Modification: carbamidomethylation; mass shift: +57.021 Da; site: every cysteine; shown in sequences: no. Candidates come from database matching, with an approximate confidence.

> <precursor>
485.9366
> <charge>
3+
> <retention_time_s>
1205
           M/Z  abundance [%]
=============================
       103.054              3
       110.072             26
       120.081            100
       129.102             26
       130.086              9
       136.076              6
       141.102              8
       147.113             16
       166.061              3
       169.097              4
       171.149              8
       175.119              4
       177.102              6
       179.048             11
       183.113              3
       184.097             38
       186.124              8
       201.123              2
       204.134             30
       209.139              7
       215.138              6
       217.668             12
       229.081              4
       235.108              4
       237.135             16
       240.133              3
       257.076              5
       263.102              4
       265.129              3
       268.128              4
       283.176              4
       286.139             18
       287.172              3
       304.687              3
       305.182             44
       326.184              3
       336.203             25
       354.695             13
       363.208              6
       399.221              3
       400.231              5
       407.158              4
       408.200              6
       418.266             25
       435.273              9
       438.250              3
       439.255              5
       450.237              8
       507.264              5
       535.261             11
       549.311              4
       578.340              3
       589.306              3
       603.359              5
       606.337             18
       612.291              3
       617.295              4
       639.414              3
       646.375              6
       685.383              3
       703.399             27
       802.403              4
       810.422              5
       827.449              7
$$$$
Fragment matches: 147.11 -> y1, 204.13 -> y2, 305.18 -> y3, 418.27 -> y4, 646.38 -> y5, 703.40 -> y6, 336.20 -> b3, 435.27 -> b4, 549.31 -> b5, 606.34 -> b6, 810.42 -> b8, 129.10 -> y1-H2O, 130.09 -> y1-NH3, 186.12 -> y2-H2O, 287.17 -> y3-H2O, 201.12 -> y4-NH3(2+), 685.38 -> y6-H2O, 589.31 -> b6-NH3, 171.15 -> a2, 578.34 -> a6, 209.14 -> int VH-CO, 215.14 -> int IT, 237.14 -> int VH, 286.14 -> int GK(+100.02), 399.22 -> int GK(+100.02)I, 408.20 -> int HVNG, 110.07 -> H immonium, 120.08 -> F immonium
Putative IDs:
#1 VVHVNGFGK(+100.02)ITGK, probability 99%
Formula: C66H106N18O19
Mass error: -0.1 ppm
From protein: Dihydrolipoyl dehydrogenase, mitochondrial (Dld, O08749)
Residues: 147-159
Precursor neutral mass: 1454.788 Da

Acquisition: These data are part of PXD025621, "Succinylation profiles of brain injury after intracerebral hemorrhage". Sample: Mus musculus. Experimental condition: strain: C57BL/6; material: brain tissue; treatment: sham (saline injection); time: 3 days after surgery; extract: succinyllysine-enriched peptides. Digestion protease: trypsin. Peptides were fragmented with HCD and the spectra were recorded on Q Exactive HF.